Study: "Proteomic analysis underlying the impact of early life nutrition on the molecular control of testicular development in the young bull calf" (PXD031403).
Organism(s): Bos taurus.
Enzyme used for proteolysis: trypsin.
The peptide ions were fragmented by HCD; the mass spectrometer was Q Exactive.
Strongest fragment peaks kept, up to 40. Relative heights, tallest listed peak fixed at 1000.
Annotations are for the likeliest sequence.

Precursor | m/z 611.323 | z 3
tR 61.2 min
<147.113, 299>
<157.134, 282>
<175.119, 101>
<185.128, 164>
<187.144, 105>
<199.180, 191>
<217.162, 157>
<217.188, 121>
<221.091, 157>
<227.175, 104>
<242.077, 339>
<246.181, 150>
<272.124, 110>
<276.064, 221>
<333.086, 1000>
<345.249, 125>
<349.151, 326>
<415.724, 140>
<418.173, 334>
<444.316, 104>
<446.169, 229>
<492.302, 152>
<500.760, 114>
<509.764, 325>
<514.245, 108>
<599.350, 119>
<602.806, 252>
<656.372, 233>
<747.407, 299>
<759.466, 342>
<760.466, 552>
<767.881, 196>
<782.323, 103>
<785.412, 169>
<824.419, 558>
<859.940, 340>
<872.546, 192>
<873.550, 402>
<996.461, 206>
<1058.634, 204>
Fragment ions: 175.119: y_1 +R | 599.350: y_5 | 656.372: y_6 +G | 785.412: y_7 +E | 767.881: y_13++ | 824.419: y_14++ +I | 859.940: y_15++ +A | 185.128: b_2 +LA | 157.134: a_2
Matches:
* LAIYRAETEEGPDVLR - 90%
Mods: none
Intensity explained: 22%
Bond coverage: 7 of 15
From protein: Protein transport protein Sec23A (SEC23A, A2VDL8)
Stretches of unproven order: Y4-E9, P12-L15
Further peaks fit a co-eluting peptide: YGQISEVVVVK/2 at m/z 610.85, with 147.113: y_1 | 221.091: b_2 | 246.181: y_2 | 345.249: y_3 | 349.151: b_3 | 444.316: y_4 | 872.546: y_8